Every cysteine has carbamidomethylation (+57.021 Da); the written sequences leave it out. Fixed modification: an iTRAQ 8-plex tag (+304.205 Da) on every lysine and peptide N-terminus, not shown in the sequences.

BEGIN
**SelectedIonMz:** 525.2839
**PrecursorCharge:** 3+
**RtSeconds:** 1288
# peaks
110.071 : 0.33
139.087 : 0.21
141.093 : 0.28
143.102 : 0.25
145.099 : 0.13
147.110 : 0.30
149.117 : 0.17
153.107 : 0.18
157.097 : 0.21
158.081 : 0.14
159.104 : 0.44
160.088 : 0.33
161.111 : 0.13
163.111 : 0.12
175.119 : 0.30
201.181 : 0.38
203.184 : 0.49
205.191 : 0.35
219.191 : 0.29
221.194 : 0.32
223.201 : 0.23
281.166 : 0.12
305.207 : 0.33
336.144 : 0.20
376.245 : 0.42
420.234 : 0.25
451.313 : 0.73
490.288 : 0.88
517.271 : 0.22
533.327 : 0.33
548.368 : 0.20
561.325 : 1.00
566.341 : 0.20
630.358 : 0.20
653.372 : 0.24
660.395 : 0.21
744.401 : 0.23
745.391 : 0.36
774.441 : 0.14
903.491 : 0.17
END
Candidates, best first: {"ANAVNM(+15.99)SDK": "99%"}
Modified residues: oxidation on M6 | Formula: C51[13C]14H112N18[15N]2O22S | Theoretical neutral mass: 1572.8391 Da | Error: -5.9 ppm | Share of listed intensity explained: 35%
Labelled peaks: y1 +K at 451.31, y2 +D at 566.34, y3 +S at 653.37, b1 +A at 376.25, b2 +N at 490.29, b3 +A at 561.33, b4 +V at 660.40, b5 +N at 774.44, a3 at 533.33

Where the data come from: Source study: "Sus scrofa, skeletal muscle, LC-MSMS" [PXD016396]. Taxonomy: Sus scrofa domesticus. Sample conditions: run type: fraction series; strain: Duroc x Landrace x Large White crossbred; material: longissimus dorsi skeletal muscle; multiplexed diets: control (1.31% lysine), lysine deficiency (0.83% lysine), lysine rescue, pooled reference; fraction: 10. For digestion, trypsin was used. Spectra from Orbitrap Fusion, fragmentation method HCD.